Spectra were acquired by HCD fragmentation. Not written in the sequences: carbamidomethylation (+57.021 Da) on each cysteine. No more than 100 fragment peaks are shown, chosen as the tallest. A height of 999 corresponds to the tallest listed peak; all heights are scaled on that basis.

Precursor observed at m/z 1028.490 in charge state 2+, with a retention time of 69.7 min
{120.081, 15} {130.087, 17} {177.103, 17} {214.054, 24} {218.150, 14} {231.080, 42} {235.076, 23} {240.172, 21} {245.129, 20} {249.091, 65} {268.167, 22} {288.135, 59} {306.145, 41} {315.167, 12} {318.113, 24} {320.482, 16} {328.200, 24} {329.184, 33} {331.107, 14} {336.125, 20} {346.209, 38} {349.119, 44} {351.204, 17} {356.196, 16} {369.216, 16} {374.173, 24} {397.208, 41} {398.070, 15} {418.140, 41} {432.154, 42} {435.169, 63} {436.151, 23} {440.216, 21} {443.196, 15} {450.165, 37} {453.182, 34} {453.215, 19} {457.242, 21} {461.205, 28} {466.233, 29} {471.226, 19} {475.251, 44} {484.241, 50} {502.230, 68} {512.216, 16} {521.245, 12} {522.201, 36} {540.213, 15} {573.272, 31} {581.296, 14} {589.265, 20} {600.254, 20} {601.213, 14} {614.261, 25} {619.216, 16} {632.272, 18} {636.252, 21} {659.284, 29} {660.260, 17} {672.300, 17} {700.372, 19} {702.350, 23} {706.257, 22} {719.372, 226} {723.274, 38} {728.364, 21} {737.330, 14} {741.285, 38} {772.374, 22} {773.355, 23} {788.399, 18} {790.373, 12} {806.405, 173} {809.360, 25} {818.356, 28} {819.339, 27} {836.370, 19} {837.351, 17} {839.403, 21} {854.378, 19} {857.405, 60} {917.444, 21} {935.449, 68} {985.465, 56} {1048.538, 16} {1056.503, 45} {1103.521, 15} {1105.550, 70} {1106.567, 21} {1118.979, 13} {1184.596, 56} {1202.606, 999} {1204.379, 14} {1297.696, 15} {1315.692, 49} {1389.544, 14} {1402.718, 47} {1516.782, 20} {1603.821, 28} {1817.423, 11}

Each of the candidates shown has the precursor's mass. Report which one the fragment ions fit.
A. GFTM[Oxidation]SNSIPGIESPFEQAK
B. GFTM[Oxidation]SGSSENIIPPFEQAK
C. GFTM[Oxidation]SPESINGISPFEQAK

(A)

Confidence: firm, 99%
Assignments:
218.150 y2
346.209 y3
475.251 y4
719.372 y6
806.405 y7
935.449 y8
1048.538 y9
1105.550 y10
1202.606 y11
1315.692 y12
1402.718 y13
306.145 b3
453.182 b4
540.213 b5
741.285 b7
854.378 b8
130.087 y1-NH3
328.200 y3-H2O
329.184 y3-NH3
457.242 y4-H2O
702.350 y6-NH3
788.399 y7-H2O
917.444 y8-H2O
1184.596 y11-H2O
288.135 b3-H2O
435.169 b4-H2O
522.201 b5-H2O
636.252 b6-H2O
723.274 b7-H2O
790.373 b8-CH4SO
836.370 b8-H2O
837.351 b8-NH3
1103.521 b11-H2O
177.103 a2
512.216 a5
231.080 int TM[Oxidation]-H2O
235.076 int M[Oxidation]S
245.129 int PF
249.091 int TM[Oxidation]
268.167 int IPG
315.167 int NSI
318.113 int TM[Oxidation]S-H2O
331.107 int M[Oxidation]SN-H2O
336.125 int TM[Oxidation]S
349.119 int M[Oxidation]SN
374.173 int PFE
397.208 int PGIE
436.151 int M[Oxidation]SNS
450.165 int TM[Oxidation]SN
461.205 int ESPF
484.241 int PGIES
502.230 int PFEQ
573.272 int PFEQA
581.296 int PGIESP
120.081 immonium F